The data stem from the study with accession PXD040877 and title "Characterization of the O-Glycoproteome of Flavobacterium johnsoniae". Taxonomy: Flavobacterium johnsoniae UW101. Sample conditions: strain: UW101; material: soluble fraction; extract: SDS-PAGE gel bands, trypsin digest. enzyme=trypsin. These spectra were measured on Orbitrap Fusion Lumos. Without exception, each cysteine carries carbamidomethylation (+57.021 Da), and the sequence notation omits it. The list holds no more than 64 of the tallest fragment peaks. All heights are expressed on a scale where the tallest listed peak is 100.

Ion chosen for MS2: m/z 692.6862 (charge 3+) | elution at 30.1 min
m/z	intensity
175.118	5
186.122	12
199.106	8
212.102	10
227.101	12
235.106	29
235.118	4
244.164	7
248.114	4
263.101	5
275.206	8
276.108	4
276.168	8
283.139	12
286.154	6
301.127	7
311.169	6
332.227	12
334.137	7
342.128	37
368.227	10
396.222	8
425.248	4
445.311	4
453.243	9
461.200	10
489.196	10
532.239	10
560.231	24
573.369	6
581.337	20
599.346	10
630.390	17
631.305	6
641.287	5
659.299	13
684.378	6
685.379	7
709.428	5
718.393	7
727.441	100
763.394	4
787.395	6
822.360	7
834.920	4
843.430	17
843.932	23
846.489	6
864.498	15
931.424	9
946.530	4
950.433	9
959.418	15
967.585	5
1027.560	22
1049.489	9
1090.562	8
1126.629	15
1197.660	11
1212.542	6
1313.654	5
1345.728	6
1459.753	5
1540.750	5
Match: DFKPEDFAVYHPGGALGKK
How sure: secure
Matched intensity: 69%
Cleavages seen: 13 of 18
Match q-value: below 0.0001
From protein: KpsF/GutQ family protein (Fjoh_0282, A5FNA5)
Residues: 178-196
Protein's organism: Flavobacterium johnsoniae
Observed mass: 2075.037 Da
Order not shown by the fragments: D1-F2, P4-E5, D6-F7, G14-A15
Identified fragments:
  727.44 y8+
  342.13 internal PED
  235.11 a2+
  560.23 internal PEDFA
  843.93 y16++ M+1
  1027.56 y10+
  630.39 y7+
  843.43 y16++
  1126.63 y11+
  864.50 y9+
  659.30 internal PEDFAV
  186.12 internal GK
  227.10 internal PE
  332.23 y3+
  283.14 internal PGGA
  1197.66 y12+
  212.10 internal PGG
  489.20 internal PEDF
  453.24 internal PGGALG
  1049.49 b9+
  199.11 internal PE-CO
  396.22 internal PGGAL
  275.21 y2+
  276.17 internal FK
  334.14 internal DFA
  301.13 internal YH
  1212.54 b10+
  573.37 y6+
  1459.75 y14+
  263.10 b2+
  445.31 y4+
  235.12 internal HP
  834.92 y16-NH3++